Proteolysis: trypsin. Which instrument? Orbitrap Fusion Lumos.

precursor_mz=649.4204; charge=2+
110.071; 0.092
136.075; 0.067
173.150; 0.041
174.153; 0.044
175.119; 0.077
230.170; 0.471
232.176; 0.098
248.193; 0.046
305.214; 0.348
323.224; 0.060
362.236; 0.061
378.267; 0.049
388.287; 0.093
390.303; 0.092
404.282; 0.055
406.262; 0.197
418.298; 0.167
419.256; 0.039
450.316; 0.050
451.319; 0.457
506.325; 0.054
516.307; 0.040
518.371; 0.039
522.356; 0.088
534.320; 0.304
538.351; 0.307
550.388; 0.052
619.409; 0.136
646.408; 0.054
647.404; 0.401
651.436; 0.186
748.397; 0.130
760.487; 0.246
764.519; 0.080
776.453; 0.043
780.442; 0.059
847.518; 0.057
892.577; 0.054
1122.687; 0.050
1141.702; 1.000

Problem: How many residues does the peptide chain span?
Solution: Number of residues: 7.

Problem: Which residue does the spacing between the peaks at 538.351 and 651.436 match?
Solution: The step is 113.085; leucine or isoleucine (L/I) has residue mass 113.084 and matches it.

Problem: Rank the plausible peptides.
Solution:
* [TMTpro]-GATLLSK[TMTpro] | 95%

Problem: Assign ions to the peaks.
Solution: 305.214: cleaved tag; 362.236: b(1); 451.319: y(1); 506.325: a(3); 516.307: b(3)-H2O; 534.320: b(3); 538.351: y(2); 619.409: a(4); 647.404: b(4); 651.436: y(3); 760.487: b(5); 764.519: y(4); 847.518: b(6)

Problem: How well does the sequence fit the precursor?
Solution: The error is 0.0 ppm relative to the theoretical m/z of 649.4204.

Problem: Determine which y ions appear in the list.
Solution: y1, y2, y3 and y4.

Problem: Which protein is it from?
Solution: Family with sequence similarity 47, member E (Fam47e, D3YWC7), residues 98 to 104.